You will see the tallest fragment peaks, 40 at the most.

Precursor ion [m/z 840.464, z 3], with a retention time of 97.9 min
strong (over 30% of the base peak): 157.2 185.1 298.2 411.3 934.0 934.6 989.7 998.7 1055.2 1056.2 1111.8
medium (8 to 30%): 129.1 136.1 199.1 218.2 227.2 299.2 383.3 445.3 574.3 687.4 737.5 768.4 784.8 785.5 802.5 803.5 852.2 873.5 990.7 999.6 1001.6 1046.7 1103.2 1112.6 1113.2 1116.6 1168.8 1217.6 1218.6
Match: ALLLLEGLQHTLTDQADIENIAK [confident]
Modified residues: none; Bond coverage: 15 of 22; Species: Mus musculus; Measured neutral mass: 2518.370 Da; Residues whose order the peaks leave open: A1-L2, G7-Q9, H10-L12, N20-I21, A22-K23
Marked peaks:
y19²⁺	1055.2
b3	298.2
b2	185.1
y20²⁺	1111.8
y18²⁺	998.7
a2	157.2
b4	411.3
y17²⁺	934.0
y11	1217.6
y7	802.5
y8	873.5
y10	1116.6
y9	1001.6
y11 M+1	1218.6
y6	687.4
y4	445.3
a4	383.3
y7 M+1	803.5
y1-H2O	129.1
y2	218.2
y5	574.3
y14²⁺	784.8

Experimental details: Organism(s): Mus musculus. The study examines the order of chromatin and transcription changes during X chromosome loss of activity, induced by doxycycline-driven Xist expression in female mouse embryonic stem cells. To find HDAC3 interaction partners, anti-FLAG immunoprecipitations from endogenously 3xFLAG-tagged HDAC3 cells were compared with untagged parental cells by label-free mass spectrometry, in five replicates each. Sample conditions: strain: TX1072 female embryonic stem cell line or derived clone; material: embryonic stem cell nuclear extract; extract: anti-FLAG immunoprecipitation, on-bead digest. Cleavage enzyme: trypsin. The mass spectrometer used was Orbitrap Fusion, with HCD as the fragmentation method. Expect fragment mass errors of up to 0.5 m/z.